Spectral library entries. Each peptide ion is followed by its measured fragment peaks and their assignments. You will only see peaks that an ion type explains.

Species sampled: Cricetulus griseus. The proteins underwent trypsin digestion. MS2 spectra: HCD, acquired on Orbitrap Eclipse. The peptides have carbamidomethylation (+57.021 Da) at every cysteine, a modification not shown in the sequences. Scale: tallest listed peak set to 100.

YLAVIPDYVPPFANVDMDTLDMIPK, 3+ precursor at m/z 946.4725
* 226.154; 19% <y2-H2O>
* 244.165; 100% <y2>
* 249.160; 21% <a2>
* 277.155; 31% <b2>
* 348.192; 50% <b3>
* 357.247; 13% <y3>
* 376.150; 33% <int PDY>
* 413.217; 16% <int PPFA>
* 419.265; 15% <a4>
* 447.264; 46% <b4>
* 475.220; 23% <int PDYV>
* 527.263; 30% <int PPFAN>
* 532.349; 16% <a5>
* 560.341; 20% <b5>
* 626.329; 20% <int PPFANV>
* 817.448; 11% <y7>
* 902.438; 98% <y16++>
* 932.468; 15% <y8>
* 935.492; 17% <b8>
* 1034.561; 29% <b9>
* 1063.526; 14% <y9>
* 1178.538; 62% <y10>
* 1277.636; 19% <y11>
* 1803.867; 25% <y16>
How sure: 0.99

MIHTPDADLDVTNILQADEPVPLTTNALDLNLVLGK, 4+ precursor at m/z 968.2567
* 312.191; 35% <int PLT>
* 317.218; 55% <y3>
* 329.182; 19% <int TNI>
* 342.129; 22% <int DEP>
* 416.286; 24% <y4>
* 444.172; 16% <int QADE>
* 483.235; 22% <b4>
* 512.236; 19% <int PDADL>
* 527.281; 19% <int PLTTN>
* 555.242; 39% <b10++>
* 598.317; 32% <int PLTTNA>
* 604.787; 22% <b11++>
* 605.284; 31% <b11++ isotope>
* 643.410; 22% <y6>
* 646.302; 25% <b12-H2O++>
* 655.312; 37% <b12++>
* 703.323; 16% <b13-H2O++>
* 703.829; 19% <b13-NH3++>
* 712.325; 28% <b13++>
* 756.493; 35% <y7>
* 759.868; 19% <b14-H2O++>
* 760.363; 20% <b14-NH3++>
* 768.872; 54% <b14++>
* 791.461; 100% <y15++>
* 871.524; 66% <y8>
* 984.610; 87% <y9>
* 994.465; 18% <b9>
* 1055.646; 30% <y10>
* 1109.482; 47% <b10>
* 1136.563; 16% <b21-NH3++>
* 1145.074; 19% <b21++>
* 1169.672; 43% <y11>
* 1208.558; 43% <b11>
* 1270.749; 24% <y12>
* 1309.617; 20% <b12>
* 1371.776; 33% <y13>
* 1423.658; 32% <b13>
* 1536.746; 41% <b14>
* 1564.888; 16% <y15-NH3>
* 1581.927; 82% <y15>
* 1649.811; 30% <b15>
How sure: 0.99

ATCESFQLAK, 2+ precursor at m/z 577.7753
* 120.081; 23% <imm F>
* 129.102; 97% <y1-H2O>
* 130.087; 26% <y1-NH3>
* 133.043; 58% <imm C(cam)>
* 145.097; 60% <a2>
* 147.113; 55% <y1>
* 173.092; 50% <b2>
* 218.150; 27% <y2>
* 315.112; 22% <b3-H2O>
* 331.233; 32% <y3>
* 482.730; 18% <y8-H2O++>
* 491.738; 30% <y8++>
* 568.768; 22% <p-H2O++>
* 606.364; 24% <y5>
* 693.393; 91% <y6>
* 804.423; 17% <y7-H2O>
* 822.436; 88% <y7>
* 982.465; 100% <y8>
How sure: 0.99